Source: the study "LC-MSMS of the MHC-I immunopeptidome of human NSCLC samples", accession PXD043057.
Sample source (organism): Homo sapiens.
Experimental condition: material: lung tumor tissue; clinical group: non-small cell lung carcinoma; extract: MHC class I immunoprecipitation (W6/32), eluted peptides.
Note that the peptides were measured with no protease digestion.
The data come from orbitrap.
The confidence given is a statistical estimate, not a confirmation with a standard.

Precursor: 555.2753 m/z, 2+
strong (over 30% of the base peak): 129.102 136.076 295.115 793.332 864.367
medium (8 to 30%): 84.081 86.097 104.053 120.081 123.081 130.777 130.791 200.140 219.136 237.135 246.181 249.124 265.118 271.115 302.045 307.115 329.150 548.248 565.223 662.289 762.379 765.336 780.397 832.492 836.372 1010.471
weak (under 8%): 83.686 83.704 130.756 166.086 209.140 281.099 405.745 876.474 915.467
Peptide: REFDNMAKV
Estimated confidence: 98%
Chemical formula: C47H76N14O15S
Precursor mass error: +2.3 ppm
Source protein: Transcription elongation factor A protein-like 4 (TCEAL4, Q96EI5)
Species: Homo sapiens
Fragment matches:
864.367 b(7)+
793.332 b(6)+
836.372 a(7)+
84.081 Imm-K-NH3
662.289 b(5)+
120.081 Imm-F
246.181 y(2)+
548.248 b(4)+
765.336 a(6)+
104.053 Imm-M